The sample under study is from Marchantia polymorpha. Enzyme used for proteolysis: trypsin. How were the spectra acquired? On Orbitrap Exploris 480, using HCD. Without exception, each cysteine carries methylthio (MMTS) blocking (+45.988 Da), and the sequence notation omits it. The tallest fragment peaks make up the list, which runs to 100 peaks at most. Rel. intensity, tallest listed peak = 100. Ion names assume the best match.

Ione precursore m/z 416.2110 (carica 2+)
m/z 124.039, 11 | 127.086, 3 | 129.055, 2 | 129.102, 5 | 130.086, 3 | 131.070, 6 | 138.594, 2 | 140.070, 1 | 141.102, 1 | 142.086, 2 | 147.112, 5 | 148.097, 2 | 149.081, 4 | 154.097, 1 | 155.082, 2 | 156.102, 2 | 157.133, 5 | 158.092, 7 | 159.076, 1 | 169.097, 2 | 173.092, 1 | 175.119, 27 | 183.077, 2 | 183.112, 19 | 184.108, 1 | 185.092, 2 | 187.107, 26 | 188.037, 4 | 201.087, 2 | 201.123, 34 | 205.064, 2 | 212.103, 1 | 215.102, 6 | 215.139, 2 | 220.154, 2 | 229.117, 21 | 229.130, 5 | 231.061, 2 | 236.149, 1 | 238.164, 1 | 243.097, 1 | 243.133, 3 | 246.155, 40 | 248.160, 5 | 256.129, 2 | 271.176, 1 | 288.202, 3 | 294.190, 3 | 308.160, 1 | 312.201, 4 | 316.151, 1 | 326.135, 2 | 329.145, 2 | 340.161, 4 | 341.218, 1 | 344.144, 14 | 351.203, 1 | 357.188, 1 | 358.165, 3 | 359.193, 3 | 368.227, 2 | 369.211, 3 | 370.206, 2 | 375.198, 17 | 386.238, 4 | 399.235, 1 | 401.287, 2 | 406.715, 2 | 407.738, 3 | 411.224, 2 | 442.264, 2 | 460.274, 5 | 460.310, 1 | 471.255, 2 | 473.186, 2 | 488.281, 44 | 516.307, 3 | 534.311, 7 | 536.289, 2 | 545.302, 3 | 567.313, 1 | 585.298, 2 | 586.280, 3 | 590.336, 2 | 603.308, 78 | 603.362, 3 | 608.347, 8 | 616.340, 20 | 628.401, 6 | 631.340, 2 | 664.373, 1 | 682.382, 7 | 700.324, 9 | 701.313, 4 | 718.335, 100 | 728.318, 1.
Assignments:
175.119: y1
246.155: y2
375.198: y3
488.281: y4
603.308: y5
718.335: y6
229.117: b2
344.144: b3
158.092: y1-NH3
229.130: y2-NH3
357.188: y3-H2O
471.255: y4-NH3
585.298: y5-H2O
700.324: y6-H2O
701.313: y6-NH3
326.135: b3-H2O
201.123: a2
316.151: a3
173.092: internal EA-CO
183.077: internal EA-H2O
201.087: internal EA
215.139: internal LE-CO
231.061: internal DD
243.133: internal LE
473.186: internal DDLE
Interpretation: LDDLEAR
P(correct): 0.90
Other possibilities: none in contention
Mods: none
Formula: C34H58N10O14
Precursor error: -7.1 ppm
Explained intensity: 62%
Backbone bonds with an ion: 6 of 6
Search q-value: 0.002
Neutral mass: 830.407 Da